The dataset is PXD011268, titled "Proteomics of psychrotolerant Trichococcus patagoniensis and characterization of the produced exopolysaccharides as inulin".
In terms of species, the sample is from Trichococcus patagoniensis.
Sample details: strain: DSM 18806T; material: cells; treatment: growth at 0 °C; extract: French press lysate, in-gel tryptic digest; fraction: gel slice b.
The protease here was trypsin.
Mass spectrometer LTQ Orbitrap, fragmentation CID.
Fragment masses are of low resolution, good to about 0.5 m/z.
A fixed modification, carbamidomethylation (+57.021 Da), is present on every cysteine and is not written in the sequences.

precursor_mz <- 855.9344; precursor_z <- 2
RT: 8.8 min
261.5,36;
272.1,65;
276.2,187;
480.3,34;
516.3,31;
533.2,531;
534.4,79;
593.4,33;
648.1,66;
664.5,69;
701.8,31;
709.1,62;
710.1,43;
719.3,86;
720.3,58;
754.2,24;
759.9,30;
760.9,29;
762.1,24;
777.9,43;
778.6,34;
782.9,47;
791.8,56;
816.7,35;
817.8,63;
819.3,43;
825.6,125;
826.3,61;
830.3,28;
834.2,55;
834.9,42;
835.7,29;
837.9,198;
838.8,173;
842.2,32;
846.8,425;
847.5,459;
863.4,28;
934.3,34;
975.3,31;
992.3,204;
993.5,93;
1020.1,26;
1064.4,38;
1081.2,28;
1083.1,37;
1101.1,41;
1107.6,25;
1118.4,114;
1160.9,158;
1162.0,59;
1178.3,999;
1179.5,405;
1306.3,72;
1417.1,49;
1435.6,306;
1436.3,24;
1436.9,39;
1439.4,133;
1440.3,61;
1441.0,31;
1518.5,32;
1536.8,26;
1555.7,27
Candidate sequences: {"RDAHIAQAEADKETR": "very high, 99%"}
Formula: C69H115N25O26
Theoretical neutral mass: 1709.8445 Da
Precursor error: +5.7 ppm
Intensity explained: 53%
Backbone bonds with an ion: 9 of 14
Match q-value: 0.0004
From protein: Flotillin (C8U37_10422, A0A2T5INH4)
Position in protein: 212-226
Species: Trichococcus patagoniensis
Residues the ladder does not order: A3-H4, A6-A8, K12-E13, T14-R15
Assigned peaks:
b2: 272.1
y2: 276.2
b4: 480.3
y4: 533.2
y5: 648.1
y6: 719.3
y14(2+): 777.9
y7-18: 830.3
p-18(2+): 846.8
b8: 863.4
b9-17: 975.3
b9: 992.3
b9 M+1: 993.5
y10: 1118.4
b11: 1178.3
b13: 1435.6
y13: 1439.4
y13 M+1: 1440.3
b14-18: 1518.5